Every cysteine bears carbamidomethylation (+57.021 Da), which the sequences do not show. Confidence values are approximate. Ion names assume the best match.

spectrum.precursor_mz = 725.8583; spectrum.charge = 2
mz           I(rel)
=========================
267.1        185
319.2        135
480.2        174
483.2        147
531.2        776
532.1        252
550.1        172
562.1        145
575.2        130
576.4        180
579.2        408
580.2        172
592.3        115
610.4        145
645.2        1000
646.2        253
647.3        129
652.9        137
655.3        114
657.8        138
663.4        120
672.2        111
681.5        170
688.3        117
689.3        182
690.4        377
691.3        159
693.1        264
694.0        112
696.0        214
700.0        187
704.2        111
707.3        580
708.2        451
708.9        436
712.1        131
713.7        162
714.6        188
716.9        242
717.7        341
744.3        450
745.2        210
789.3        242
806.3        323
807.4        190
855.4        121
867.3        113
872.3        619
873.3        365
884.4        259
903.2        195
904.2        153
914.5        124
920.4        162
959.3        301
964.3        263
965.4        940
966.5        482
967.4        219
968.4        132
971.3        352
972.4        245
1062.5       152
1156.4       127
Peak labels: a2 = 267.1; y3 = 319.2; b4 = 480.2; y5 = 531.2; y5 isotope = 532.1; b5-17 = 562.1; b5 = 579.2; b5 isotope = 580.2; y6 = 645.2; y6 isotope = 646.2; b6-18 = 689.3; b6 = 707.3; prec-18^2 = 716.9; prec-17^2 = 717.7; y7 = 744.3; y7 isotope = 745.2; b7-17 = 789.3; b7 = 806.3; b7 isotope = 807.4; y8-17 = 855.4; y8 = 872.3; y8 isotope = 873.3; b8 = 920.4; y9 = 971.3; y9 isotope = 972.4; y11 = 1156.4
Sequence: FFGQVQVNPDGSR
Probability: 0.99
Also possible: none close
Elemental formula: C64H95N19O20; Theoretical neutral mass: 1449.7001 Da; Mass error: +1.4 ppm; Backbone bonds with an ion: 7 of 12; Precursor neutral mass: 1449.702 Da

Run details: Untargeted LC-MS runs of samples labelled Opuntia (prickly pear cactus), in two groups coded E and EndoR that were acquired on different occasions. The digest was prepared with trypsin. Fragmented using CID. Expect fragment mass errors of up to 0.5 m/z.